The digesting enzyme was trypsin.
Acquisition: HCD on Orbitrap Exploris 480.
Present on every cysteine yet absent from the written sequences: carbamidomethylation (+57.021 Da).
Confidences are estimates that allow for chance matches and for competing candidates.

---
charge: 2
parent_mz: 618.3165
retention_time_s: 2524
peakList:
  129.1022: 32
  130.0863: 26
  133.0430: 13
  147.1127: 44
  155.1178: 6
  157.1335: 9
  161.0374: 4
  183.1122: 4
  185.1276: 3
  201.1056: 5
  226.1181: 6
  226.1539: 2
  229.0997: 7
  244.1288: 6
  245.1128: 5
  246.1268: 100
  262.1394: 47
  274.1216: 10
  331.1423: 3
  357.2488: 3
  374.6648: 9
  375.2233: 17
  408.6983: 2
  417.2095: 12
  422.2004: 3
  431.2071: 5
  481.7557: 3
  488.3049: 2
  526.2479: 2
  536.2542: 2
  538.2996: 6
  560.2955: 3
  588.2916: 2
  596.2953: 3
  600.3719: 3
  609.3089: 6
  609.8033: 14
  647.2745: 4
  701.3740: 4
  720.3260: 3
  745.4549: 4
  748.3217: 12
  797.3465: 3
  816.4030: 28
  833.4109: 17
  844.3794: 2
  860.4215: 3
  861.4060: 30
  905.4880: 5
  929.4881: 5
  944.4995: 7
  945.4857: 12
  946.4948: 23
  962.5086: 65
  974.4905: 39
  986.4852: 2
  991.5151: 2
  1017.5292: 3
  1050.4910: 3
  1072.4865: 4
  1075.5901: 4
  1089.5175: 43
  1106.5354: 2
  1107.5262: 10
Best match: CIGCRTILDK
Posterior probability: 0.99
Mods: only the fixed ones
Formula: C50H90N16O16S2
Calculated monoisotopic mass: 1234.6162 Da
Precursor mass error: +1.8 ppm
Explained intensity: 82%
Bonds covered: 9 of 9
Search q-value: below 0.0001
Observed mass: 1234.618 Da
Marked peaks: y1 147.1127, y2 262.1394, y3 375.2233, y4 488.3049, y6 745.4549, y7 905.4880, y8 962.5086, y8++ 481.7557, y9 1075.5901, y9++ 538.2996, b2 274.1216, b3 331.1423, b5 647.2745, b6 748.3217, b6++ 374.6648, b7 861.4060, b7++ 431.2071, b8 974.4905, b9 1089.5175, y1-H2O 129.1022, y1-NH3 130.0863, y2-H2O 244.1288, y2-NH3 245.1128, y8-H2O 944.4995, y8-NH3 945.4857, b7-NH3 844.3794, b7-H2O++ 422.2004, b9-NH3 1072.4865, b9-H2O++ 536.2542, a1 133.0430, a2 246.1268, a6 720.3260, a7 833.4109, a8 946.4948, parent-H2O++ 609.3089, parent-NH3++ 609.8033